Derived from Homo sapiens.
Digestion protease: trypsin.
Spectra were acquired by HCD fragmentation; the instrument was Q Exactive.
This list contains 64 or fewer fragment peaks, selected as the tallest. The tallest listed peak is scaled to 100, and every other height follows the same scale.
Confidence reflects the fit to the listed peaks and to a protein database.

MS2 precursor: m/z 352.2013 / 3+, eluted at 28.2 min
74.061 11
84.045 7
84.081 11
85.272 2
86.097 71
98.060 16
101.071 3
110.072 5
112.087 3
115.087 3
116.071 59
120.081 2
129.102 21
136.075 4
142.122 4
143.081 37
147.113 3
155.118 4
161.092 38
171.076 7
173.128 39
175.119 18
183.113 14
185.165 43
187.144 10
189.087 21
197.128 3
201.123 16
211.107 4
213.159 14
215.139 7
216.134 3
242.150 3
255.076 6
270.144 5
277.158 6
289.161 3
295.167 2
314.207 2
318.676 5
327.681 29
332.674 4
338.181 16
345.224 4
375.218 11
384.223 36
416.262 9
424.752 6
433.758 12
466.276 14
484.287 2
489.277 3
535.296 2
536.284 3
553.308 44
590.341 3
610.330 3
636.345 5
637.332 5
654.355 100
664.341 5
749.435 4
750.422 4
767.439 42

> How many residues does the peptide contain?
9 residues.

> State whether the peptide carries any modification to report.
No.

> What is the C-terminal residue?
R, that is, arginine.

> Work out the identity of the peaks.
{"175.119": "y1 +R", "338.181": "y2 +Y", "466.276": "y3 +K", "553.308": "y4 +S", "277.158": "y4(2+)", "654.355": "y5 +T", "327.681": "y5(2+)", "767.439": "y6 +L", "384.223": "y6(2+)", "433.758": "y7(2+) +V", "484.287": "y8(2+) +T", "189.087": "b2 +ST", "535.296": "y4-18", "536.284": "y4-17", "636.345": "y5-18", "637.332": "y5-17", "318.676": "y5-18(2+)", "749.435": "y6-18", "375.218": "y6-18(2+)", "424.752": "y7-18(2+)", "171.076": "b2-18", "270.144": "b3-18", "161.092": "a2", "173.128": "internal-TV-28", "183.113": "internal-TV-18", "185.165": "internal-VL-28", "187.144": "internal-LT-28", "197.128": "internal-LT-18", "201.123": "internal-TV", "213.159": "internal-VL", "215.139": "internal-LT", "216.134": "internal-SK", "314.207": "internal-TVL", "74.061": "T immonium", "84.081": "K-17 immonium", "86.097": "L/I immonium", "112.087": "R-17 immonium", "136.075": "Y immonium"}

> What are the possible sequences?
1. STVLTSKYR - almost certain